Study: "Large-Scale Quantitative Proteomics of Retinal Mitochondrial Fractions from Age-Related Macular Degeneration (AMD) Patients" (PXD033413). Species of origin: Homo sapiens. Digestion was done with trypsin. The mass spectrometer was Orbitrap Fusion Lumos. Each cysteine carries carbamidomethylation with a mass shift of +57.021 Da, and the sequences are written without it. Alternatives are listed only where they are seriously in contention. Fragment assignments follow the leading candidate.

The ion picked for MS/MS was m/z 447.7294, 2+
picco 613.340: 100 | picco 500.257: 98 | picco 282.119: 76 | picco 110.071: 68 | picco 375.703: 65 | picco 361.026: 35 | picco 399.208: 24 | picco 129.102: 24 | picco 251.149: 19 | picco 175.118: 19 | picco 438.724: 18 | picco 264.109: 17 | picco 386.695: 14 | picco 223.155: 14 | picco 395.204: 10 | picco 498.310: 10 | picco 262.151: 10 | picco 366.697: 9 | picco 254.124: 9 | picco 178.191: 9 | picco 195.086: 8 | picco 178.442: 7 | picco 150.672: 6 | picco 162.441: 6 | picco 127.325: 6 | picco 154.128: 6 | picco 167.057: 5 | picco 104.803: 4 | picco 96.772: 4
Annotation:
* 175.118 = y1
* 262.151 = y2
* 399.208 = y3
* 500.257 = y4
* 613.340 = y5
* 375.703 = y6 2+
* 282.119 = b3
* 395.204 = b4
* 366.697 = y6-H2O 2+
* 264.109 = b3-H2O
* 254.124 = a3
* 438.724 = prec-H2O 2+
* 195.086 = internal GH
* 223.155 = internal HL-CO
* 251.149 = internal HL
* 110.071 = Imm-H
Putative peptide: SGHLTHSR
Est. probability: 99%
Monoisotopic mass: 893.4468 Da
Matched intensity: 81%
Cleavages seen: 6 of 7
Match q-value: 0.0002
Protein: Testis-expressed protein 2 (TEX2, Q8IWB9)
Protein's organism: Homo sapiens
Precursor neutral mass: 893.444 Da
Order not shown by the fragments: S1-G2